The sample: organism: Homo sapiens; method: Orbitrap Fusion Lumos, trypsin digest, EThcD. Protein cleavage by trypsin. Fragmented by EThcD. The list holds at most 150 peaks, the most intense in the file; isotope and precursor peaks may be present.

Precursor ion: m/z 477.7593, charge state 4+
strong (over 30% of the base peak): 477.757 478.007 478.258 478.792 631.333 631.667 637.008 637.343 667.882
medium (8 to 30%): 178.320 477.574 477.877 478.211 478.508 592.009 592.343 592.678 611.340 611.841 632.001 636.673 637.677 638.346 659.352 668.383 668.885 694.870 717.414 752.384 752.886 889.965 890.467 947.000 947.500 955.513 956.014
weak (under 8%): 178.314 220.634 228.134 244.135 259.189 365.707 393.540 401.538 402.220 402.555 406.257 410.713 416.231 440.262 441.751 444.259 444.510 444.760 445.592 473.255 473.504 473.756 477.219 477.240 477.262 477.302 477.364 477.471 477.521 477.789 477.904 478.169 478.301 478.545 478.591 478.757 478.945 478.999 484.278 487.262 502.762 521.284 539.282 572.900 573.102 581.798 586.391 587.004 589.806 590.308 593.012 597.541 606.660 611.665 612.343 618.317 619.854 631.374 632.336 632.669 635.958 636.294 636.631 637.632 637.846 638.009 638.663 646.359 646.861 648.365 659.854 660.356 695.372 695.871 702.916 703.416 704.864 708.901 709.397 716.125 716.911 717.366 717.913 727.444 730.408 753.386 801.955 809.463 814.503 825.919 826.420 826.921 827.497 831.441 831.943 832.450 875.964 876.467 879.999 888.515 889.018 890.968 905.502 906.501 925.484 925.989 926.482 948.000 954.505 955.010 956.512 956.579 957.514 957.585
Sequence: VMRPFVTGSIPDADFKK - 99%
Modified residues: none
Chemical formula: C87H138N22O24S
Backbone bonds with an ion: 11 of 16
Precursor neutral mass: 1907.008 Da
Order not fixed by the main ion series: V1-P4, S9-I10, P11-D12
Matched peaks: precursor⁴⁺ at 477.757, precursor³⁺ at 636.673, c14²⁺ at 752.384, c16²⁺ M+1 at 890.467, c14²⁺ M+1 at 752.886, c12²⁺ at 659.352, c13²⁺ at 694.870, c16²⁺ at 889.965, c15²⁺ at 825.919, precursor-H2O⁴⁺ at 473.255, z3 at 406.257, y11²⁺ M+1 at 590.308, y11²⁺ at 589.806, c13²⁺ M+1 at 695.372, c12²⁺ M+1 at 659.854, precursor-NH3⁴⁺ at 473.504, c16²⁺ M+2 at 890.968, y11³⁺ at 393.540, precursor-NH3⁴⁺ M+1 at 473.756, c15²⁺ M+1 at 826.420, c15²⁺ M+2 at 826.921, c14²⁺ M+2 at 753.386, b6²⁺ at 365.707, y10²⁺ at 539.282, z11²⁺ at 581.798, c8 at 905.502, z2 at 259.189, y7²⁺ at 410.713, b7²⁺ at 416.231, z4 at 521.284, z13²⁺ at 704.864, c8 M+1 at 906.501, precursor²⁺ M+1 at 955.010, c12²⁺ M+2 at 660.356, c13²⁺ M+2 at 695.871, b6 at 730.408, c5 at 648.365, z9²⁺ at 502.762, precursor²⁺ at 954.505